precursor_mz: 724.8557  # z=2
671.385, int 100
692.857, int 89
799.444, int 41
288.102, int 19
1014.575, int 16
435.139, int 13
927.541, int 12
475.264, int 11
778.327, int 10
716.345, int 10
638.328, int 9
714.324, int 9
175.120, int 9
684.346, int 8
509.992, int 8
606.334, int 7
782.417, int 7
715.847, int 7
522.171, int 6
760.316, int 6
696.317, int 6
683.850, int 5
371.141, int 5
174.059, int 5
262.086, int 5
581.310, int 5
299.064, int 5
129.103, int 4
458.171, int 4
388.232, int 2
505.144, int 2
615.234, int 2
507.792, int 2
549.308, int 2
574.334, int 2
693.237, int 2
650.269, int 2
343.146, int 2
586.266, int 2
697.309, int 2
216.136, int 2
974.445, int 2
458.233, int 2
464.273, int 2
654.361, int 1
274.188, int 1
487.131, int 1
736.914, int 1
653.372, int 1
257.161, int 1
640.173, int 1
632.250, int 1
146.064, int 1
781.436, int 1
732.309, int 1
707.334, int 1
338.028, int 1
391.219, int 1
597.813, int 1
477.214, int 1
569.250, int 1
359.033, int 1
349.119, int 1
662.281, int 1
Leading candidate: (+42.01)-MNM(+15.99)SKQPVSNVR
Probability correct: 0.99
Lower-ranked matches: none in contention
Calculated monoisotopic mass: 1447.6912 Da; Error: +3.9 ppm; From protein: Small muscular protein (SMPX, Q9UHP9); Organism: Homo sapiens; Precursor neutral mass: 1447.697 Da
Fragment matches: 146.064 a(1), 174.059 b(1), 175.120 y(1), 216.136 internal SK, 257.161 y(2)-NH3, 262.086 internal NM(+15.99), 274.188 y(2), 288.102 b(2), 349.119 internal NM(+15.99)S, 371.141 b(3)-CH4SO, 388.232 y(3), 391.219 y(7)-H2O²⁺, 435.139 b(3), 458.171 b(4)-CH4SO, 458.233 y(4)-NH3, 464.273 y(8)²⁺, 475.264 y(4), 477.214 internal NM(+15.99)SK, 505.144 b(4)-NH3, 507.792 y(9)²⁺, 522.171 b(4), 549.308 y(10)-CH4SO²⁺, 574.334 y(5), 581.310 y(10)²⁺, 586.266 b(5)-CH4SO, 606.334 y(11)-CH4SO²⁺, 632.250 b(5)-H2O, 638.328 y(11)²⁺, 650.269 b(5), 653.372 y(6)-H2O, 654.361 y(6)-NH3, 671.385 y(6), 692.857 precursor-CH4SO²⁺, 714.324 b(6)-CH4SO, 715.847 precursor-H2O²⁺, 716.345 precursor-NH3²⁺, 760.316 b(6)-H2O, 778.327 b(6), 781.436 y(7)-H2O, 782.417 y(7)-NH3, 799.444 y(7), 927.541 y(8), 974.445 b(8), 1014.575 y(9)

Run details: Biological source: Homo sapiens. Enzyme: trypsin. The method of fragmentation was HCD.